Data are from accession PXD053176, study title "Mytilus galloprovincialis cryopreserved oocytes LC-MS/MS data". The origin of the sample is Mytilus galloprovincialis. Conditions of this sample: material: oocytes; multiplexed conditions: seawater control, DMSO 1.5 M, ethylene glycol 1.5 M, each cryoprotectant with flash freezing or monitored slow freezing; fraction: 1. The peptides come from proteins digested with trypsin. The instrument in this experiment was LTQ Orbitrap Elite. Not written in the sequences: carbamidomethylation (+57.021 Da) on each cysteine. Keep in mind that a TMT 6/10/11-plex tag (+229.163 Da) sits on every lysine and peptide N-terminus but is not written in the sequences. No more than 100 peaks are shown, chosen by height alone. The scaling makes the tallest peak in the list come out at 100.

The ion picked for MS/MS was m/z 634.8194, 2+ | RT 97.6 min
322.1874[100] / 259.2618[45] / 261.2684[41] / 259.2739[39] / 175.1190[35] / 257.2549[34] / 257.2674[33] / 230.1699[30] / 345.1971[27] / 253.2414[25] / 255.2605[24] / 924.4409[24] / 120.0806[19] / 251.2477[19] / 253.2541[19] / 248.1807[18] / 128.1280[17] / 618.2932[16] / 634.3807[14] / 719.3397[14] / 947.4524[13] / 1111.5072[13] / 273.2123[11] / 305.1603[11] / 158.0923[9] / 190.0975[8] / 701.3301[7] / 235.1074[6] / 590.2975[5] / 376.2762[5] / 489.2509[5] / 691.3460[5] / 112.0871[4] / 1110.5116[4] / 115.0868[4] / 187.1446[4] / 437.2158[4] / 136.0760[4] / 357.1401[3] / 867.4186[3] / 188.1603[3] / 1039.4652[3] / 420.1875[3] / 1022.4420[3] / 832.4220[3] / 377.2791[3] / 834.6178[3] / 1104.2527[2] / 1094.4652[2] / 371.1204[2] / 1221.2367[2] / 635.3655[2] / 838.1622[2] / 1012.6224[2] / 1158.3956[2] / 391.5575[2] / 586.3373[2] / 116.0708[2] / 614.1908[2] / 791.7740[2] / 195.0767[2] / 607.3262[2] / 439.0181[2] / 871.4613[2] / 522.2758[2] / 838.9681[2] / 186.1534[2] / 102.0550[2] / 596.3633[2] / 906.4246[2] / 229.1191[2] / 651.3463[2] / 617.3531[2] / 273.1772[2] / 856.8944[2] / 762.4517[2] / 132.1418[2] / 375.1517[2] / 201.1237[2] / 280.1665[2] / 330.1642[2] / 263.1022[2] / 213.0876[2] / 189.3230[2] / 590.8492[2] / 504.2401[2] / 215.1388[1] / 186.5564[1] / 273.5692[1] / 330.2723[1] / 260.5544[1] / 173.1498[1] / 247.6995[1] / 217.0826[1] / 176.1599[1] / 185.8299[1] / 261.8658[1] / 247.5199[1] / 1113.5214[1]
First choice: N[Deamidated]GSETIDFR
P(correct): 99%
Mods: deamidation on N1 | Error: -0.4 ppm | Explained intensity: 43% | Bonds covered: 8 of 8 | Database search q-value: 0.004 | Protein match: Sulfhydryl light chain (MGAL_10B017221, A0A8B6HH01) | Position in protein: 386-394 | Observed mass: 1267.624 Da | Stretches of unproven order: none
Peaks accounted for:
  102.0550 immonium E
  112.0871 immonium R-NH3
  120.0806 immonium F
  128.1280 reporter
  158.0923 y1-NH3
  175.1190 y1
  230.1699 intact tag
  305.1603 y2-NH3
  322.1874 y2
  330.1642 int. TID
  345.1971 b1
  375.1517 int. GSET
  420.1875 y3-NH3
  437.2158 y3
  489.2509 b3
  590.2975 a4
  618.2932 b4
  651.3463 y5
  691.3460 a5
  701.3301 b5-H2O
  719.3397 b5
  832.4220 b6
  867.4186 y7
  906.4246 y8-H2O
  924.4409 y8
  947.4524 b7